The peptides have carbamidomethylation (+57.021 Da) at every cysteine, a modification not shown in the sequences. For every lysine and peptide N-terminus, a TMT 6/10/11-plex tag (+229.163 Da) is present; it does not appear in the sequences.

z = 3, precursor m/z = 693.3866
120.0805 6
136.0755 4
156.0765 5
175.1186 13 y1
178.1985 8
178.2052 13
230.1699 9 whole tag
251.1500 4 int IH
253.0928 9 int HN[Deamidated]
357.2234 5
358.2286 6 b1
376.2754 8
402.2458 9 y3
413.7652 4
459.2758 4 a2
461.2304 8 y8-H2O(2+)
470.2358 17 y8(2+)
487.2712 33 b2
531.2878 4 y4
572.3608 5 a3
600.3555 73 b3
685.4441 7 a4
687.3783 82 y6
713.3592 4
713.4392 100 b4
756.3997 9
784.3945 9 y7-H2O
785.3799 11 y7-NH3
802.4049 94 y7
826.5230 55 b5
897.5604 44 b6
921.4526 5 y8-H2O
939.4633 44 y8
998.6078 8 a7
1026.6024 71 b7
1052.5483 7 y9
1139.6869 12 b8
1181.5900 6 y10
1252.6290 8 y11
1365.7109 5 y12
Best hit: QELILAEIHN[Deamidated]GVEQVR (confidence 0.99)
Formula: C88[13C]4H153N24[15N]O29
Monoisotopic mass: 2077.1371 Da
Mass error: +0.4 ppm
Cleavages seen: 13 of 15
Protein match: Aminoacyl tRNA synthase complex-interacting multifunctional protein 1 (Aimp1, P31230)
Species: Mus musculus
Measured neutral mass: 2077.138 Da

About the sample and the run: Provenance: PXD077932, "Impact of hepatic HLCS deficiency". The sample was taken from Mus musculus. Experimental condition: run type: fraction series; material: liver; genotype: Hlcs floxed; time: 24 h fasted; tmt mix: eGFP-injected control and iCre-injected Hlcs liver knockout; fraction: 17. Digested with trypsin. For these measurements the instrument was Orbitrap Fusion Lumos and fragmentation was done by HCD.